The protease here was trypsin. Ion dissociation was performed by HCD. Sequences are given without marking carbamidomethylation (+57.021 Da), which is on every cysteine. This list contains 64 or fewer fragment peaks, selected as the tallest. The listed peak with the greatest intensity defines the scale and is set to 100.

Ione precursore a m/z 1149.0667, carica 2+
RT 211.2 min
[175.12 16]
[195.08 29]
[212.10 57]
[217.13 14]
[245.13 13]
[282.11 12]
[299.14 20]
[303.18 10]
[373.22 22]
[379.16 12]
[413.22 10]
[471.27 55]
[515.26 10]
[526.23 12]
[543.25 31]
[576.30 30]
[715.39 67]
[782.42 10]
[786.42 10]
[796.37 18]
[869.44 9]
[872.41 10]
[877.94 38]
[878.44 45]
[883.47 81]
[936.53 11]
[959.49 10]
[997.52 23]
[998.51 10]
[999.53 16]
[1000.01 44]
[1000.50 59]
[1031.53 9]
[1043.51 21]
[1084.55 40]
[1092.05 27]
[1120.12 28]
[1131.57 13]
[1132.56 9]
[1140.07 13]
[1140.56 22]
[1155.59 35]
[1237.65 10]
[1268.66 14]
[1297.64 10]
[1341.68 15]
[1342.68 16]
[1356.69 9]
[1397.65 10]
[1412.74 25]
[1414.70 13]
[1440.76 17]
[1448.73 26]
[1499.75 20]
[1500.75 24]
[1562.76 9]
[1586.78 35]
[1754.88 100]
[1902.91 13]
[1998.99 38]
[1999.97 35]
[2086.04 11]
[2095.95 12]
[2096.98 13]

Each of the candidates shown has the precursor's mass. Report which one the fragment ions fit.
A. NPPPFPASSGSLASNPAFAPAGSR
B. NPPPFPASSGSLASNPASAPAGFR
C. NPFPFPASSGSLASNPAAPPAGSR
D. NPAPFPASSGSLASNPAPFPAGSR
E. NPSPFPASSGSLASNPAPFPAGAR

Chosen: E (NPSPFPASSGSLASNPAPFPAGAR). The number of matched b and y ions is 5 for A, 5 for B, 5 for C, 6 for D and 22 for E.

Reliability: almost certain
Annotated peaks: {"175.12": "y1", "195.08": "b2-NH3", "212.10": "b2", "217.13": "PF-CO internal", "245.13": "PF internal", "282.11": "b3-NH3", "299.14": "b3", "303.18": "y3", "379.16": "b4-NH3", "413.22": "PFPA internal", "471.27": "y5", "515.26": "a5", "526.23": "b5-NH3", "543.25": "b5", "715.39": "y7", "786.42": "y8", "877.94": "y19^2", "878.44": "y19^2 isotope", "883.47": "y9", "997.52": "y10", "1000.01": "y21^2", "1000.50": "y21^2 isotope", "1043.51": "y22^2", "1084.55": "y11", "1092.05": "y23^2", "1140.07": "parent-H2O^2", "1140.56": "parent-H2O^2 isotope", "1155.59": "y12", "1268.66": "y13", "1499.75": "y16", "1500.75": "y16 isotope", "1586.78": "y17", "1754.88": "y19", "1998.99": "y21", "2086.04": "y22"}